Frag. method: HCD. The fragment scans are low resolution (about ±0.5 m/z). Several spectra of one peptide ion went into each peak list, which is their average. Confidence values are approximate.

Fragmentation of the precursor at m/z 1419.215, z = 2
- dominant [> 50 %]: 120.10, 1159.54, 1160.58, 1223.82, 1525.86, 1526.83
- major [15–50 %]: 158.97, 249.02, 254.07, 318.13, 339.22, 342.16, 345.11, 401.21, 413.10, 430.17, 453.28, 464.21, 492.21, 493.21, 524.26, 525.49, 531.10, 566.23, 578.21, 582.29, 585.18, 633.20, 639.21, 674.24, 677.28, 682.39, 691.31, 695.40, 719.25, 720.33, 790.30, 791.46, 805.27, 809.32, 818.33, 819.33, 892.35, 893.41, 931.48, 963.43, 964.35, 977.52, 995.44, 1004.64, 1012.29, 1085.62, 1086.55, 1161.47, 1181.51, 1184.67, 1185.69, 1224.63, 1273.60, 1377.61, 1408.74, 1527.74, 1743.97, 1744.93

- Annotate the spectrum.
  y11: 1159.54
y11 isotope: 1160.58
y15: 1525.86
imm F: 120.10
y2: 342.16
y9: 963.43
y8: 892.35
b3: 318.13
b5: 566.23
y5: 691.31
y4: 578.21
b7: 809.32
b8: 995.44
b6-NH3: 677.28
y17 isotope: 1744.93
b10: 1181.51
y17: 1743.97
imm W: 158.97
b8-H2O: 977.52
y8 isotope: 893.41
y7: 805.27

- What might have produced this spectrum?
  {"GIFFTQDWVSMPGVIPVASGGIHVWH": "confident, 99%"}